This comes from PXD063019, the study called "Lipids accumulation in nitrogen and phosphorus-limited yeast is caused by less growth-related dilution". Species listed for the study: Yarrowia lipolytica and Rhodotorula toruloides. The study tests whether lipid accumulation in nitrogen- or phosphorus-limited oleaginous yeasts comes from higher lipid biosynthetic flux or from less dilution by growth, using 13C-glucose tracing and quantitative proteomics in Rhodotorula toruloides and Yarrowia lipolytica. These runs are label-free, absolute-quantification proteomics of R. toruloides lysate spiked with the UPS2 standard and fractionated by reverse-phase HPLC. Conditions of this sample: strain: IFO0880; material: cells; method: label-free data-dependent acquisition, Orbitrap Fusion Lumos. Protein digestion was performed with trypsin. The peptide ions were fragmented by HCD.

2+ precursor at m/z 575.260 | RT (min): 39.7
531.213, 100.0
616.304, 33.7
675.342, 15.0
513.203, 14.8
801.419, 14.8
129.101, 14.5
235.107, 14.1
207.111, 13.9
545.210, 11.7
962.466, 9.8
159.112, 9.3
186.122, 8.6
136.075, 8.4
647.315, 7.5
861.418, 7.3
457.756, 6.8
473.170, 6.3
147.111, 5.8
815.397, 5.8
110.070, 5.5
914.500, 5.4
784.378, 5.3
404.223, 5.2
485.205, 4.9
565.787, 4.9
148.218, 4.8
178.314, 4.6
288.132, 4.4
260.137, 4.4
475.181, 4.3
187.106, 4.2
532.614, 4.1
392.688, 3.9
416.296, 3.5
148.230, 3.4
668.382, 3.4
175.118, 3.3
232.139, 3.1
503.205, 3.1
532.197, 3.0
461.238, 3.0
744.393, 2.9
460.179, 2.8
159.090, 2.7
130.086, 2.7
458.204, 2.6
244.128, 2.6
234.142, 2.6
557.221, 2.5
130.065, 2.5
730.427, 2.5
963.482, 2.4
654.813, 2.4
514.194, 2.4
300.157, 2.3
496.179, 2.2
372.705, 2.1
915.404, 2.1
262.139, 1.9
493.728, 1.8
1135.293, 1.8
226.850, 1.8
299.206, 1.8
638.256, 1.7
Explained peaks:
- 129.101: y1-H2O
- 235.107: b2
- 207.111: a2
- 136.075: immonium Y
- 647.315: y5
- 147.111: y1
- 110.070: immonium H
- 784.378: y6
- 485.205: b4-H2O
- 392.688: y6 2+
- 503.205: b4
- 461.238: y4
- 159.090: immonium W
- 130.086: y1-NH3
- 458.204: y7 2+
- 244.128: y2-H2O
- 915.404: y7
- 262.139: y2
- 493.728: y8 2+
Best candidate: YAMHWAQDK
Confidence in the match: very high
Close rivals: none found
Modifications: none
Chemical formula: C52H72N14O14S
Cleavages seen: 7 of 8
Neutral mass: 1148.505 Da
Peptide ends: one end was not made by the enzyme
Stretches of unproven order: A6-Q7